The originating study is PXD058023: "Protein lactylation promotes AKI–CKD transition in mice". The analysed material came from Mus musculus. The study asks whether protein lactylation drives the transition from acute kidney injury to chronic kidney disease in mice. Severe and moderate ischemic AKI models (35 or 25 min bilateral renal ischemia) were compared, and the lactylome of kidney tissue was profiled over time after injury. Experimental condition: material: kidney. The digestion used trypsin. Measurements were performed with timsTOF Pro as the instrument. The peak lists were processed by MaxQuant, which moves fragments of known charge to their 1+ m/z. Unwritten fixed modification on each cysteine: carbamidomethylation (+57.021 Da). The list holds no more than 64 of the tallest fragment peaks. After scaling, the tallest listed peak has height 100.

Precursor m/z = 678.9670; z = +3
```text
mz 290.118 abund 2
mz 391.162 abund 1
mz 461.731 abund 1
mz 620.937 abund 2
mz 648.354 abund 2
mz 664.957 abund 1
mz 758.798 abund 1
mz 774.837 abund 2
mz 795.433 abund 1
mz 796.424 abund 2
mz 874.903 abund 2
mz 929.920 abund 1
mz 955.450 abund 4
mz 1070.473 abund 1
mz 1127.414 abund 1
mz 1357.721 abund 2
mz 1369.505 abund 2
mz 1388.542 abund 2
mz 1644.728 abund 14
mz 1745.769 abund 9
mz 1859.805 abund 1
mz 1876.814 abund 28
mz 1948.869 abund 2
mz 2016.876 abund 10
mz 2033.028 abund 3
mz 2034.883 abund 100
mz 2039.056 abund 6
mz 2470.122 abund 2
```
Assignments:
648.354  y5
795.433  y6
955.450  y7
1070.473  y8
1644.728  y14
1745.769  y15
1876.814  y16
290.118  b3
391.162  b4
758.798  b14++
1859.805  y16-NH3
929.920  y16-H2O++
1369.505  b13-H2O
2034.883  parent
Top hit: SAMTPHGPDADCFEK[+86.0368]ASK
Match confidence: tentative, 40%